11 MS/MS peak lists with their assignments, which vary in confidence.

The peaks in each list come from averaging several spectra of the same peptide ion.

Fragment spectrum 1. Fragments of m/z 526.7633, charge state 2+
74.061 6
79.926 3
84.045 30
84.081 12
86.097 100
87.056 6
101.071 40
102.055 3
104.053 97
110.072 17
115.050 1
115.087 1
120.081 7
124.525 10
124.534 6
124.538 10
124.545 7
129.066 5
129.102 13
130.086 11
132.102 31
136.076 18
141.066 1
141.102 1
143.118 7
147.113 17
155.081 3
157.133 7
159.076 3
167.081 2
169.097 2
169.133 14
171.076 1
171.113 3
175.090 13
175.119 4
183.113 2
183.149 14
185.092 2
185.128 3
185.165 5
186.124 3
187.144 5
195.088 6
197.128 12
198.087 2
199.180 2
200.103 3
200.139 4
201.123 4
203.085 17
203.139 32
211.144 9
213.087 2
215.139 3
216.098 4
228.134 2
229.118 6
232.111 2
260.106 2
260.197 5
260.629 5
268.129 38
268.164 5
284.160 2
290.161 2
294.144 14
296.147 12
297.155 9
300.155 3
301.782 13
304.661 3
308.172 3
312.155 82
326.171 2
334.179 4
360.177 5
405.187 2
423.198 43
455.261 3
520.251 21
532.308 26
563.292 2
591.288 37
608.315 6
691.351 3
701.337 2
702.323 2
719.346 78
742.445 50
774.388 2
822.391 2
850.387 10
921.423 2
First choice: HGLDPAQMAL - 99%
Protein match: Protein tas (tas, P0A9T4)
Identified fragments: 84.045 immonium Q-NH3, 86.097 immonium L/I, 101.071 immonium Q, 104.053 immonium M, 110.072 immonium H, 132.102 y1, 141.102 internal-PA-CO, 143.118 internal-GL-CO, 169.097 internal-PA, 171.113 internal-GL, 175.090 internal-MA-CO, 185.092 internal-DP-CO, 185.128 y2-H2O, 195.088 b2, 200.103 internal-AQ, 201.123 internal-LD-CO, 203.085 internal-MA, 203.139 y2, 213.087 internal-DP, 229.118 internal-LD, 232.111 internal-QM-CO, 260.106 internal-QM, 260.629 b5(2+), 290.161 b3-H2O, 296.147 b6(2+), 297.155 internal-PAQ, 308.172 b3, 326.171 internal-LDP, 334.179 y3, 360.177 b7(2+), 405.187 b4-H2O, 423.198 b4, 520.251 b5, 563.292 a6, 591.288 b6, 691.351 a7, 701.337 b7-H2O, 702.323 b7-NH3, 719.346 b7, 822.391 a8, 850.387 b8, 921.423 b9

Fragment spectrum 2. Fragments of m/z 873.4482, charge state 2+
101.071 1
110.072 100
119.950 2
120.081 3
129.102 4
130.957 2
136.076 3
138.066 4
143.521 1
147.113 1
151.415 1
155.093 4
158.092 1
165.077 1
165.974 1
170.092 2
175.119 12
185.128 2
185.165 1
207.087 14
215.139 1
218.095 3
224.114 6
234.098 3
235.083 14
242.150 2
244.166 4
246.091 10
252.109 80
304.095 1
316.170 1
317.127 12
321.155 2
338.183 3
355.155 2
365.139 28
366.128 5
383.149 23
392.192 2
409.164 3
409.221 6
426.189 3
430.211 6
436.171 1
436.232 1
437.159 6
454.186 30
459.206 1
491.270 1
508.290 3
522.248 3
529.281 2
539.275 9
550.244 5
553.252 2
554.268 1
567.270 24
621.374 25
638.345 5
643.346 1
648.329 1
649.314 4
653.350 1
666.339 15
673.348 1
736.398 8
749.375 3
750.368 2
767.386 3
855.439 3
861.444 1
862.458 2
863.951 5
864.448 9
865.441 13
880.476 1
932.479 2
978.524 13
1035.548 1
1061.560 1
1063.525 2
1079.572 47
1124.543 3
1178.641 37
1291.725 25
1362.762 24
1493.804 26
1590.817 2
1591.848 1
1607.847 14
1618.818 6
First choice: HN[+0.9840]MALVTIEDLVAYR - 99%
Protein match: 3,4-dihydroxy-2-butanone 4-phosphate synthase (ribB, P0A7J0)
Identified fragments: 110.072 immonium H, 136.076 immonium Y, 158.092 y1-NH3, 175.119 y1, 185.128 internal-AL, 215.139 internal-TI, 235.083 b2-H2O, 316.170 internal-MAL, 321.155 y2-NH3, 338.183 y2, 392.192 y3-NH3, 409.221 y3, 437.159 b4-H2O, 459.206 internal-TIED, 508.290 y4, 550.244 b5-H2O, 621.374 y5, 649.314 b6-H2O, 736.398 y6, 864.448 p-H2O(2+), 865.441 y7, 978.524 y8, 1061.560 y9-H2O, 1079.572 y9, 1178.641 y10, 1291.725 y11, 1362.762 y12, 1493.804 y13, 1590.817 y14-H2O

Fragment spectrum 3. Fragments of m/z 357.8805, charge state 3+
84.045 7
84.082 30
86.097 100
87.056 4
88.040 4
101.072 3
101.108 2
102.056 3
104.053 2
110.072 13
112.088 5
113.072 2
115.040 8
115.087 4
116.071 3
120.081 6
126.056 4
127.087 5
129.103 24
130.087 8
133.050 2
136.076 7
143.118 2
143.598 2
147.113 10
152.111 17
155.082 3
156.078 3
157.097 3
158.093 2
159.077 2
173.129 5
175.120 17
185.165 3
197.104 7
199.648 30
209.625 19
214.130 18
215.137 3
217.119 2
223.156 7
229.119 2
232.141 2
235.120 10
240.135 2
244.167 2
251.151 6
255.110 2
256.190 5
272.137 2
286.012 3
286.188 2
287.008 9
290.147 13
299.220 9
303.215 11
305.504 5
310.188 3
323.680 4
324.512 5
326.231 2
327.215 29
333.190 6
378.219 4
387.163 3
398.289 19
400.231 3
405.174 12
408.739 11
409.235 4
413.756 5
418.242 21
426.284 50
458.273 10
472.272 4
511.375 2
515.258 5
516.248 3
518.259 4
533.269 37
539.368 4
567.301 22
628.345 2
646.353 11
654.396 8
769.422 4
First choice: GRLVLDDRK - 99%
Protein match: Uncharacterized protein YncE (yncE, P76116)
Identified fragments: 84.082 immonium K-NH3, 86.097 immonium L/I, 88.040 immonium D, 101.108 immonium K, 112.088 immonium R-NH3, 129.103 y1-H2O, 130.087 y1-NH3, 143.598 y2-NH3(2+), 147.113 y1, 152.111 y2(2+), 197.104 b2-NH3, 209.625 y3(2+), 214.130 b2, 215.137 b2 isotope, 229.119 internal-LD, 272.137 internal-DR, 286.188 y2-NH3, 299.220 a3, 303.215 y2, 310.188 b3-NH3, 323.680 y5(2+), 327.215 b3, 387.163 internal-DDR, 398.289 a4, 400.231 y3-H2O, 418.242 y3, 426.284 b4, 511.375 a5, 515.258 y4-H2O, 533.269 y4, 539.368 b5, 628.345 y5-H2O, 646.353 y5, 654.396 b6, 769.422 b7

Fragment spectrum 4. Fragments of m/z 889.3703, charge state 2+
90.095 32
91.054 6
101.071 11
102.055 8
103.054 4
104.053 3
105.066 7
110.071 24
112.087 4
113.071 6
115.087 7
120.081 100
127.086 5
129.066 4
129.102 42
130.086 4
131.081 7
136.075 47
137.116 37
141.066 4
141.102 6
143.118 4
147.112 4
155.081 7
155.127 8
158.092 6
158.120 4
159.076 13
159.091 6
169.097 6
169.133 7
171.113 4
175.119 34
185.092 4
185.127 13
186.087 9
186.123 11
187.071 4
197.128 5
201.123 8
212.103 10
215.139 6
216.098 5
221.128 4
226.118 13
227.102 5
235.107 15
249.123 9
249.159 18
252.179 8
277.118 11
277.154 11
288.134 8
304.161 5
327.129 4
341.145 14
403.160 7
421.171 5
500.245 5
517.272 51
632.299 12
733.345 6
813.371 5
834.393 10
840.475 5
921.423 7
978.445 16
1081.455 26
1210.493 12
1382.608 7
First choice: GTFDFECGSTTN[+0.9840]NVER - 98%
Protein match: Glutamate/aspartate import solute-binding protein (gltI, P37902)
Identified fragments: 102.055 immonium E, 112.087 immonium R-NH3, 120.081 immonium F, 131.081 a2, 141.066 b2-H2O, 158.092 y1-NH3, 159.076 b2, 175.119 y1, 288.134 b3-H2O, 304.161 y2, 403.160 b4-H2O, 421.171 b4, 500.245 y4-NH3, 517.272 y4, 632.299 y5, 733.345 y6, 834.393 y7, 921.423 y8, 978.445 y9, 1081.455 y10, 1210.493 y11

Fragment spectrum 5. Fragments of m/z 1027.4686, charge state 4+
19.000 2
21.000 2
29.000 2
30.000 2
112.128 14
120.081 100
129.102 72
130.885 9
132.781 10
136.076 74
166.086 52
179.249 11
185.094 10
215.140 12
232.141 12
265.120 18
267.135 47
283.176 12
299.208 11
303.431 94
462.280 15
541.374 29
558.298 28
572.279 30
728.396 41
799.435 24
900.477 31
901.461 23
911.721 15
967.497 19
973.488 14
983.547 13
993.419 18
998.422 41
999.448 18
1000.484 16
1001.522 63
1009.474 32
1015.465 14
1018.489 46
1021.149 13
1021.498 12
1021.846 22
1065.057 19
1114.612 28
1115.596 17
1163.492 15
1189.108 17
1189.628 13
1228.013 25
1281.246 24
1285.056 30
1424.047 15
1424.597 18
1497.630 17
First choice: GNTSLYDHNDNTSDYSKN[+0.9840]GAGIENYNFITTAGLKYTF - 50% / GN[+0.9840]TSLYDHNDNTSDYSKNGAGIENYNFITTAGLKYTF - 15% / GNTSLYDHNDN[+0.9840]TSDYSKNGAGIENYNFITTAGLKYTF - 10% / GNTSLYDHN[+0.9840]DNTSDYSKNGAGIENYNFITTAGLKYTF - 10%
Identified fragments, taking the likeliest candidate: 120.081 immonium F, 136.076 immonium Y, 166.086 y1, 215.140 internal-IT, 265.120 internal-YT, 267.135 y2, 299.208 internal-GLK, 558.298 y4, 728.396 y6, 799.435 y7, 900.477 y8, 967.497 y17-H2O(2+), 998.422 b27(3+), 1001.522 y9, 1114.612 y10, 1163.492 b22(2+), 1228.013 b23(2+), 1285.056 b24(2+)

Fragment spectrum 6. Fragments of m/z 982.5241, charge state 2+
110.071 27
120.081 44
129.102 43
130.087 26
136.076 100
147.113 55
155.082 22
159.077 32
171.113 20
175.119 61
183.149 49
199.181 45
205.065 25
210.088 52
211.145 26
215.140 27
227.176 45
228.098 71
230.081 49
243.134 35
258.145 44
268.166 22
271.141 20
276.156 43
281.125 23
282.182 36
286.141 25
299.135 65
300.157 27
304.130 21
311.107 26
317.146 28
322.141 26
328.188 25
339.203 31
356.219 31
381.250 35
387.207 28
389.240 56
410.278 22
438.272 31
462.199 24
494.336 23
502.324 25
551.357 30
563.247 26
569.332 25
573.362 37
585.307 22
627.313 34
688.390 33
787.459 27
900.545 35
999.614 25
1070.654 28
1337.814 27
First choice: GTSAYM[+15.9949]GPIAVLVDAIIEK - 99%
Protein match: PTS system galactitol-specific EIIC component (gatC, P69831)
Identified fragments: 129.102 y1-H2O, 130.087 y1-NH3, 136.076 immonium Y, 147.113 y1, 155.082 internal-GP, 159.077 b2, 171.113 internal-AV, 183.149 internal-PI-CO, 199.181 internal-II-CO, 205.065 internal-M[+15.9949]G, 211.145 internal-PI, 215.140 internal-IE-CO, 227.176 internal-II, 228.098 b3-H2O, 243.134 internal-IE, 258.145 y2-H2O, 268.166 internal-GPI, 276.156 y2, 282.182 internal-PIA, 286.141 internal-VDA, 299.135 b4-H2O, 300.157 internal-DAI, 304.130 internal-SAY-H2O, 311.107 internal-YM[+15.9949], 317.146 b4, 322.141 internal-SAY, 328.188 internal-LVD, 339.203 internal-GPIA, 356.219 internal-IIE, 381.250 internal-PIAV, 389.240 y3, 462.199 b5-H2O, 494.336 internal-PIAVL, 502.324 y4, 563.247 b6-CH4SO, 573.362 y5, 688.390 y6, 787.459 y7, 900.545 y8, 999.614 y9, 1070.654 y10, 1337.814 y13

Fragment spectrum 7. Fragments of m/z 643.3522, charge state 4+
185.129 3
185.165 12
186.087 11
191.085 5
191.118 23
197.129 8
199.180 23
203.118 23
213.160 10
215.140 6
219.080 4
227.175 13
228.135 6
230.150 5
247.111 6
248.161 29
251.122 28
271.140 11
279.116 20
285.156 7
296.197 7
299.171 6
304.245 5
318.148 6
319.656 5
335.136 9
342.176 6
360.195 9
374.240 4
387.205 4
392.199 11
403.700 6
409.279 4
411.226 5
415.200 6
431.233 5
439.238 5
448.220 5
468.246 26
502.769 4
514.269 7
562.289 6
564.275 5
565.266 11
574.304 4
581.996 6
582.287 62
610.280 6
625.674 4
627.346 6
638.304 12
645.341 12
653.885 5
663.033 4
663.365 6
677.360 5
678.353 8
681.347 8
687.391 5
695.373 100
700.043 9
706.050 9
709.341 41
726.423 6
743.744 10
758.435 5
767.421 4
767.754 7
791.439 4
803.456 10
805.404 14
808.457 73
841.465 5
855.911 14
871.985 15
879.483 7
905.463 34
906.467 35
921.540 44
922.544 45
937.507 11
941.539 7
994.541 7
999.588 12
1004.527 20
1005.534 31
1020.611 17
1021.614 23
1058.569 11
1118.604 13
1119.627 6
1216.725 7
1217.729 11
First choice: GVNAIELMHDAIGHILQLRDNLK - 90%
Protein match: Acetylornithine deacetylase (argE, P23908)
Identified fragments: 271.140 b3, 342.176 b4, 374.240 y3, 653.885 y11(2+), 663.033 y17(3+), 663.365 y17(3+) isotope, 706.050 y18(3+), 743.744 y19(3+), 767.421 y20(3+), 767.754 y20(3+) isotope, 803.456 y14(2+), 871.985 y15(2+), 937.507 y16(2+), 999.588 y8, 1058.569 y18(2+)

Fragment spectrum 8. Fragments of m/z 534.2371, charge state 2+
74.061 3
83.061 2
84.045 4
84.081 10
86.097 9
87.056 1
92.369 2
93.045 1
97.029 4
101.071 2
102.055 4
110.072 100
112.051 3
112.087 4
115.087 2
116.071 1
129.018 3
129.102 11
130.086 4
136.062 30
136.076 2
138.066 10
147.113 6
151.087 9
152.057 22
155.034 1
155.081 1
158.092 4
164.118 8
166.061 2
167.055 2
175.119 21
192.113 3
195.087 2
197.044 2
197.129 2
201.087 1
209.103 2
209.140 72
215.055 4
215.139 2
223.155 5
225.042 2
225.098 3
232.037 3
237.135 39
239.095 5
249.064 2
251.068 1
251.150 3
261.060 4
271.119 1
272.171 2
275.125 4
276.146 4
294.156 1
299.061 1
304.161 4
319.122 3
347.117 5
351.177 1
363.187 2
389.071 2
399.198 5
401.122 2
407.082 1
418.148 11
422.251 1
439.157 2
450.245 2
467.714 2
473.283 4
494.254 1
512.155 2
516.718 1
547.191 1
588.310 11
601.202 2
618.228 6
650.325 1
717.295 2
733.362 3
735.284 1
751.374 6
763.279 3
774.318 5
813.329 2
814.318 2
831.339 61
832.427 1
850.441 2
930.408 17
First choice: HVGGVAEY[+79.9663]R - 99%
Protein match: GMP reductase (guaC, P60560)
Identified fragments: 84.045 immonium E-H2O, 102.055 immonium E, 110.072 immonium H, 112.087 immonium R-NH3, 136.076 immonium Y, 158.092 y1-NH3, 175.119 y1, 201.087 internal-AE, 209.140 a2, 237.135 b2, 276.146 b3-H2O, 294.156 b3, 351.177 b4, 401.122 y2-NH3, 418.148 y2, 422.251 a5, 450.245 b5, 547.191 y3, 601.202 y4-NH3, 618.228 y4, 650.325 b7, 717.295 y5, 774.318 y6, 813.329 y7-H2O, 814.318 y7-NH3, 831.339 y7, 930.408 y8

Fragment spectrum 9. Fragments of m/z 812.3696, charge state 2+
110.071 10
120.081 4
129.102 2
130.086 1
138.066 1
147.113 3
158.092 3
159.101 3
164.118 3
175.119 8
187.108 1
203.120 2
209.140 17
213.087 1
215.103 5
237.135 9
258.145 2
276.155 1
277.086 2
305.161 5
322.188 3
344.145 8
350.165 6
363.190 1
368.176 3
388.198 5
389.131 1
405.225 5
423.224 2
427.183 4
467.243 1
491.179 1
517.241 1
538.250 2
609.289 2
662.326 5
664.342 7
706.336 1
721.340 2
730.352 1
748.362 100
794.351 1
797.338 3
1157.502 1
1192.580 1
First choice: HVMVSTGTSDADFEK - 80% / HVMVSTGTSN[+0.9840]ADFEK - 5%
Identified fragments, taking the likeliest candidate: 110.071 immonium H, 120.081 immonium F, 129.102 y1-H2O, 130.086 y1-NH3, 147.113 y1, 209.140 a2, 237.135 b2, 258.145 y2-H2O, 276.155 y2, 350.165 b3-H2O, 368.176 b3, 389.131 internal-SDAD, 423.224 y3, 467.243 b4, 538.250 y4, 609.289 y5, 1157.502 y11

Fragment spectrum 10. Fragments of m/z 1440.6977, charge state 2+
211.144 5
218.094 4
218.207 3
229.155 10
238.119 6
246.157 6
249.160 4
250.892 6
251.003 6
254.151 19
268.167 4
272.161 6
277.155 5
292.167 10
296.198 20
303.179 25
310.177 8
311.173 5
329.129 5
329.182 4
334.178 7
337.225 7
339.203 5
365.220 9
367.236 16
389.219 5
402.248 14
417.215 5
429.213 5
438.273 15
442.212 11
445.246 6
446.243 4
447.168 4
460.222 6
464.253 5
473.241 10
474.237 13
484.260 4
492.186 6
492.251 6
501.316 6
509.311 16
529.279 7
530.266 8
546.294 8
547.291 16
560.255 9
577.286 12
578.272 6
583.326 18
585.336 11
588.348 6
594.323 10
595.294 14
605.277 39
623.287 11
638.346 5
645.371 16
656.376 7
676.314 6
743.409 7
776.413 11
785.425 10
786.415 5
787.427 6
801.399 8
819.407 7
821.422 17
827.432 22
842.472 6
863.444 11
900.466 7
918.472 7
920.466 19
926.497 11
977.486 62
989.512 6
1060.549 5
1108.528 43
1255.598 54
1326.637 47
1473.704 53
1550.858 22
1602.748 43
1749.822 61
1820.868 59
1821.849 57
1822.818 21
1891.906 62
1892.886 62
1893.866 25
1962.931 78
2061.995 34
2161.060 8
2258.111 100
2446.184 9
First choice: GTLYGMPVVAAAFEFAFMGGSMGSVVGAR - 99%
Protein match: Acetyl-coenzyme A carboxylase carboxyl transferase subunit beta (accD, P0A9Q5)
Identified fragments: 246.157 y2, 249.160 internal-LY-CO, 254.151 b3-H2O, 272.161 b3, 277.155 internal-LY, 296.198 internal-PVV, 303.179 y3, 334.178 internal-LYG, 367.236 internal-PVVA, 402.248 y4, 417.215 b4-H2O, 438.273 internal-PVVAA, 464.253 a5, 474.237 b5-H2O, 492.251 b5, 501.316 y5, 509.311 internal-PVVAAA, 588.348 y6, 595.294 a6, 605.277 b6-H2O, 623.287 b6, 645.371 y7, 776.413 y8, 801.399 b8-H2O, 819.407 b8, 863.444 y9, 900.466 b9-H2O, 918.472 b9, 920.466 y10, 977.486 y11, 989.512 b10, 1060.549 b11, 1108.528 y12, 1255.598 y13, 1326.637 y14, 1473.704 y15, 1602.748 y16, 1749.822 y17, 1820.868 y18, 1821.849 y18 isotope, 1891.906 y19, 1892.886 y19 isotope, 1893.866 y19 2nd isotope, 1962.931 y20, 2061.995 y21, 2161.060 y22, 2258.111 y23, 2446.184 y25

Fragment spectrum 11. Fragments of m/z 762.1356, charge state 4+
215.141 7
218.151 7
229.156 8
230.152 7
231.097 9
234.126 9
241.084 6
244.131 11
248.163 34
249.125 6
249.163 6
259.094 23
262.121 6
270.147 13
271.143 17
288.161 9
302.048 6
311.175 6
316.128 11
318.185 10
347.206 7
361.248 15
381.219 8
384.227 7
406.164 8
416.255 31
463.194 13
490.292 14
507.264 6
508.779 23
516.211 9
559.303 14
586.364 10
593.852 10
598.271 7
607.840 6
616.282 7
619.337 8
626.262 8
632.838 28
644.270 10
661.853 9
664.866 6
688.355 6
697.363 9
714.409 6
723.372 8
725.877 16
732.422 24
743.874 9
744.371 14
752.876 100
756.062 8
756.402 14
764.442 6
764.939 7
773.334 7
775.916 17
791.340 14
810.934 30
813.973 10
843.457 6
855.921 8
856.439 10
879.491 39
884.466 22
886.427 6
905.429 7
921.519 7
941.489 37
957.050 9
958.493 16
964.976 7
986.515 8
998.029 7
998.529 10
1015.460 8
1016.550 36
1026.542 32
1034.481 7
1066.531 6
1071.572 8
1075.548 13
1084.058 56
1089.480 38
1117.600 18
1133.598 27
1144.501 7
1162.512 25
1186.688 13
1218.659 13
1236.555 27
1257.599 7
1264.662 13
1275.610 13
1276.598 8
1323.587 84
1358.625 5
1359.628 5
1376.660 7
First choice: GKYVLAGEGNKAFTSEEFTHFLEELTK - 90%
Protein match: Enolase (eno, P0A6P9)
Identified fragments: 230.152 y2-H2O, 248.163 y2, 249.163 y2 isotope, 347.206 internal-KAF, 361.248 y3, 406.164 internal-EEF, 490.292 y4, 508.779 y8(2+), 559.303 b11(2+), 619.337 y5, 632.838 y10(2+), 688.355 y11-H2O(2+), 697.363 y11(2+), 714.409 y6-H2O, 732.422 y6, 752.876 y12-H2O(2+), 855.921 y14(2+), 879.491 y7, 964.976 b18(2+), 998.529 y8-H2O, 1016.550 y8, 1117.600 b11, 1264.662 y10

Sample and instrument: This one is from Escherichia coli. Fragmentation type: HCD.